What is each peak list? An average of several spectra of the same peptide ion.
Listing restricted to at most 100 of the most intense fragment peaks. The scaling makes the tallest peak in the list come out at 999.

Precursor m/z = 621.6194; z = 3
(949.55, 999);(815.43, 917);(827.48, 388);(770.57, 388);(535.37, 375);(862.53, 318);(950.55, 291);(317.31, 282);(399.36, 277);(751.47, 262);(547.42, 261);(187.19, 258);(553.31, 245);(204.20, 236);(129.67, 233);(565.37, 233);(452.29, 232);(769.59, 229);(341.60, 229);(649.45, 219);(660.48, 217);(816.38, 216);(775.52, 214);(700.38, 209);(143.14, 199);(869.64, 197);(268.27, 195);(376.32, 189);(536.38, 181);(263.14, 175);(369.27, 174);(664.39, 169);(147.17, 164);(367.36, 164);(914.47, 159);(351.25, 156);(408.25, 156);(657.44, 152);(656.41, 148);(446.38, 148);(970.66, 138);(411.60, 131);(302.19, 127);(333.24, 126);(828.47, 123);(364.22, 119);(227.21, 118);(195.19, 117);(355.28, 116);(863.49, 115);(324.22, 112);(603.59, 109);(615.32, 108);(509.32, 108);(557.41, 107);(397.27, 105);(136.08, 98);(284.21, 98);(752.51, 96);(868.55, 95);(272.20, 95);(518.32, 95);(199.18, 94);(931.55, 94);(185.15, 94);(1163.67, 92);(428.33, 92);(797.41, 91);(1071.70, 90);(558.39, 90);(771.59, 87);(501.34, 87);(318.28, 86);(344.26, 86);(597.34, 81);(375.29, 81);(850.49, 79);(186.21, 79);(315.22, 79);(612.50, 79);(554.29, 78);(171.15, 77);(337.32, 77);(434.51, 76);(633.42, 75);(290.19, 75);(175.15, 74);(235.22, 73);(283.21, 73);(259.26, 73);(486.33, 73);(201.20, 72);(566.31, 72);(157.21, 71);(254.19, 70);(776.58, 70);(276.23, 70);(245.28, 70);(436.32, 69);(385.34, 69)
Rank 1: HGEQTM(ox)DVSSDLTELGK
Chance of being right: 99%
Close rivals: none close
Mods: oxidation on M6
Elemental formula: C75H123N21O32S
Theoretical neutral mass: 1861.8364 Da
Matched intensity: 44%
Bond coverage: 15 of 16
Fragment assignments: 949.55 [y9] | 815.43 [b7] | 770.57 [y14++] | 535.37 [b5-H2O] | 862.53 [y8] | 950.55 [y9 iso1] | 317.31 [y3] | 547.42 [y5] | 187.19 [y2-NH3] | 553.31 [b5] | 204.20 [y2] | 452.29 [b4] | 660.48 [y6] | 816.38 [b7 iso1] | 775.52 [y7] | 700.38 [b6] | 147.17 [y1] | 914.47 [b8] | 408.25 [b7++] | 446.38 [y4] | 195.19 [b2] | 324.22 [b3] | 1163.67 [y11] | 428.33 [y4-H2O] | 797.41 [b7-H2O] | 501.34 [b9++] | 554.29 [b5 iso1] | 776.58 [y7 iso1]

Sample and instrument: Origin (species): Zea mays. MS2 fragmentation method: HCD. Fragment masses are of low resolution, good to about 0.5 m/z.